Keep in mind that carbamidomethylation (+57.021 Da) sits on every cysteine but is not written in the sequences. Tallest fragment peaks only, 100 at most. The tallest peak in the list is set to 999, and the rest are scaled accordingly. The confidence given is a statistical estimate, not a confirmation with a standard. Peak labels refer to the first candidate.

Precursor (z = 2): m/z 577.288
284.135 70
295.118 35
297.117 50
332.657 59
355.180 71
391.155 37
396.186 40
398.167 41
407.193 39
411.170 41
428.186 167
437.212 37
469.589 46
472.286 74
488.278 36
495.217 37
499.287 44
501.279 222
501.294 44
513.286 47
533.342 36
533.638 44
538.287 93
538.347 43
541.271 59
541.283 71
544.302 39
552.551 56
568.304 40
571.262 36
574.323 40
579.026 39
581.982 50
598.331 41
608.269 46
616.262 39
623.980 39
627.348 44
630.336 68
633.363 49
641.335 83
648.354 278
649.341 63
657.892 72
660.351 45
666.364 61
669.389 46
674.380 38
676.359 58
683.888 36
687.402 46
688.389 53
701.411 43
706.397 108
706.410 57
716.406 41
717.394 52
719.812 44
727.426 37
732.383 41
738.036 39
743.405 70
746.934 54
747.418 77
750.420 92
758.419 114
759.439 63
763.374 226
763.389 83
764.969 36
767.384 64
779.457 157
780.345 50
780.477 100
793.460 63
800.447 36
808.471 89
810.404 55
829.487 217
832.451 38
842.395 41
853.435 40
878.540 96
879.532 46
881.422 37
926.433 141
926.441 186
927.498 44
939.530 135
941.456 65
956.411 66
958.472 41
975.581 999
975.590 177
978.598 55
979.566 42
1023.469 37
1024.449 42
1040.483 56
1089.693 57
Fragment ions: 501.28 y4 | 648.35 y5 | 763.37 y6 | 926.44 y7 | 1023.47 y8-NH3 | 1040.48 y8
Candidate sequences:
1) LNYDFPWAK	90%
Mods: none
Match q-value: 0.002
Stretches of unproven order: P6-K9

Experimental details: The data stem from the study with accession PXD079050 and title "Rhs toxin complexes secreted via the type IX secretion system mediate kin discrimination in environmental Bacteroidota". The sample comes from Chryseobacterium nematophagum. The sample: material: culture supernatant (secreted proteins); time: overnight culture; extract: TCA precipitation. The proteins were cleaved with trypsin. The mass spectrometer used for acquisition was timsTOF HT.